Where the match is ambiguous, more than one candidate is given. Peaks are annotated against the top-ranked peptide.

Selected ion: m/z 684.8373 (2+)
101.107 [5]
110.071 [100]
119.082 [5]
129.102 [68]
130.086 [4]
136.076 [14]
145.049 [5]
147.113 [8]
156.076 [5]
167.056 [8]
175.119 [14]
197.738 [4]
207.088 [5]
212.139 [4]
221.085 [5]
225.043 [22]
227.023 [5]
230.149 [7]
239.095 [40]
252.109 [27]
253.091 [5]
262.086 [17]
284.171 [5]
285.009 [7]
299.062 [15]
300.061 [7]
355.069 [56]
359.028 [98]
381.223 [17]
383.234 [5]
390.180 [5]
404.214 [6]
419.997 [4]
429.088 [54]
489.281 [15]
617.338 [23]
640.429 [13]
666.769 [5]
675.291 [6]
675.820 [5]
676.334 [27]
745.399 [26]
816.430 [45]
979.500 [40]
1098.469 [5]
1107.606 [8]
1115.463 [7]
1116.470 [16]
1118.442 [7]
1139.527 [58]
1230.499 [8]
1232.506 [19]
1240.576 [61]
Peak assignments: y1 (175.119) | y4 (489.281) | y5 (617.338) | y6 (745.399) | y7 (816.430) | y8 (979.500) | y9 (1139.527) | y10 (1240.576) | b2 (230.149) | b3 (390.180) | b2-H2O (212.139) | a1 (101.107) | parent-NH3(2+) (676.334) | Y immonium (136.076)
Peptide matches:
1. KTC[Carbamidomethyl]YAQQSQVR (very strong)
Mods: carbamidomethylation on C3
Molecular formula: C56H93N19O19S
Calculated monoisotopic mass: 1367.6616 Da
Mass error: -1.1 ppm
Intensity explained: 33%
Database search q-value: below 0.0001
Organism: Drosophila melanogaster
Neutral mass: 1367.660 Da

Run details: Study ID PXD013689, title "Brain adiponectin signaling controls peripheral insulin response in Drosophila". Source organism: Drosophila melanogaster. Sample details: material: whole larvae lysate; extract: anti-Myc immunoprecipitation. Digestion: trypsin. These spectra were measured on Q Exactive.